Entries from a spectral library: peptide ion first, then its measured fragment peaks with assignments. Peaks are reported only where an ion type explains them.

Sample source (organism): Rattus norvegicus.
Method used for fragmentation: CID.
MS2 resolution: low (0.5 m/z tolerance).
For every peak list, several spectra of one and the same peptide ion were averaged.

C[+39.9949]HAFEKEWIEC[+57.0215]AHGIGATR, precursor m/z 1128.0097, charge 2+
1071.40; 1.00 y10 or b8 | 1370.60; 0.80 y12 | 1184.50; 0.79 y11 | 942.40; 0.63 y9 | 1371.60; 0.60 y12+i |
1499.60; 0.54 y13 | 867.30; 0.50 b7-H2O | 1185.40; 0.41 y11+i | 574.30; 0.40 y6 | 1500.70; 0.38 y13+i |
628.20; 0.37 b5 | 1681.60; 0.37 b13 | 711.40; 0.36 y7 | 943.50; 0.31 y9+i | 1682.60; 0.30 b13+i |
1627.60; 0.30 y14 | 1313.50; 0.25 b10 | 1628.70; 0.24 y14+i | 782.40; 0.23 y8 | 1851.70; 0.22 b15 |
1852.60; 0.21 b15+i | 1314.60; 0.17 b10+i | 1053.40; 0.17 b8-H2O or y10-H2O | 952.70; 0.16 y16^2 | 499.20; 0.15 b4 or y5-H2O
Match confidence: 0.99